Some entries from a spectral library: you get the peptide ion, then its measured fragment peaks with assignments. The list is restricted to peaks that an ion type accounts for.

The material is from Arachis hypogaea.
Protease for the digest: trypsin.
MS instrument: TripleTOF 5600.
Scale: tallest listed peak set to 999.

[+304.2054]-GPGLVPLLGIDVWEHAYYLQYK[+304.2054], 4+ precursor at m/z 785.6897
110.0722 107 imm(H)
136.0754 397 imm(Y)
305.2102 202 cleaved tag
362.2306 355 b1
451.3197 675 y1
516.3073 345 b3
614.3770 408 y2
629.3970 999 b4
728.4520 862 b5
742.4365 118 y3
825.5175 144 b6
855.5225 198 y4
1018.5812 160 y5
1061.5935 117 b17++
1143.1121 151 b18++
1181.6301 117 y6
1959.0776 258 b16
2412.2917 418 y17
Assignment confidence: confident, 99%

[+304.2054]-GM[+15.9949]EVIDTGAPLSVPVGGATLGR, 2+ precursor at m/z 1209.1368
232.1388 117 y2
362.2355 213 b1
382.2078 118 int. PVGGA
446.2806 148 y4
509.2691 211 b2
574.3199 142 y6
631.3529 234 y7
638.3028 189 b3
673.3811 141 b4-CH4SO
709.3852 147 a4
737.3763 237 b4
810.4445 188 y9-NH3
827.4773 999 y9
850.4742 148 b5
926.5332 173 y10
965.4792 641 b6
1013.5555 118 y11
1066.5283 210 b7
1177.1429 809 prec-CH4SO++
1194.5876 225 b9
1223.7020 456 y13
1351.7692 142 y15
1404.7222 153 b11
1452.8188 166 y16
Assignment confidence: confident, 99%